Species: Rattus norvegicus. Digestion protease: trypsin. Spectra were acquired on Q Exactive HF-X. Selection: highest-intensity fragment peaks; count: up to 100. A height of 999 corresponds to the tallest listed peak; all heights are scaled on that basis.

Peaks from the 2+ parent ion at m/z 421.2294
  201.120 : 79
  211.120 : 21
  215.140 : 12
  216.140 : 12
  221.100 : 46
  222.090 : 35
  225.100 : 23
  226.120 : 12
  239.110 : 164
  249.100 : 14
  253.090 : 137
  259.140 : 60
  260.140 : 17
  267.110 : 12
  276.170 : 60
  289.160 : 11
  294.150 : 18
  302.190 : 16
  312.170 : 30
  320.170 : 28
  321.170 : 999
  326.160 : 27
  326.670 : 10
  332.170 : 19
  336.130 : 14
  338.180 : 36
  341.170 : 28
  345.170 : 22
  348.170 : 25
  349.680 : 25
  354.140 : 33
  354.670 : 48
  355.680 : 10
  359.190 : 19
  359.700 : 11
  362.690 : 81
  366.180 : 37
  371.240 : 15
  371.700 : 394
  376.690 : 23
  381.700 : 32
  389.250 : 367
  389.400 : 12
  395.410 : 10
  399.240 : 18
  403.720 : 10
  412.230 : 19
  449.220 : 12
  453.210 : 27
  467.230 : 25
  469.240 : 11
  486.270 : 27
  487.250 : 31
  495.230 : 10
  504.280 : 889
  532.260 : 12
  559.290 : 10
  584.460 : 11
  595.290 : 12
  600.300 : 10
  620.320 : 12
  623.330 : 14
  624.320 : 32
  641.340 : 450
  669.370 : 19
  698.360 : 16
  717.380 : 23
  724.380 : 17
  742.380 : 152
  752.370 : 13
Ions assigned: 276.170 [y2+]; 389.250 [y3+]; 504.280 [y4+]; 641.340 [y5+]; 321.170 [y5++]; 742.380 [y6+]; 371.700 [y6++]; 201.120 [b2+]; 338.180 [b3+]; 453.210 [b4+]; 259.140 [y2-NH3+]; 371.240 [y3-H2O+]; 486.270 [y4-H2O+]; 487.250 [y4-NH3+]; 623.330 [y5-H2O+]; 624.320 [y5-NH3+]; 312.170 [y5-H2O++]; 724.380 [y6-H2O+]; 362.690 [y6-H2O++]; 320.170 [b3-H2O+]; 412.230 [parent-H2O++]; 215.140 [IT internal]; 336.130 [THD-H2O internal]; 354.140 [THD internal]; 366.180 [HDI internal]
Putative peptide: VTHDITR, probability 98%
Elemental formula: C35H60N12O12
Theoretical neutral mass: 840.4454 Da
Precursor mass error: -1.3 ppm
Matched intensity: 78%
Bond coverage: 5 of 6
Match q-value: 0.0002
Measured neutral mass: 840.444 Da
Stretches of unproven order: T6-R7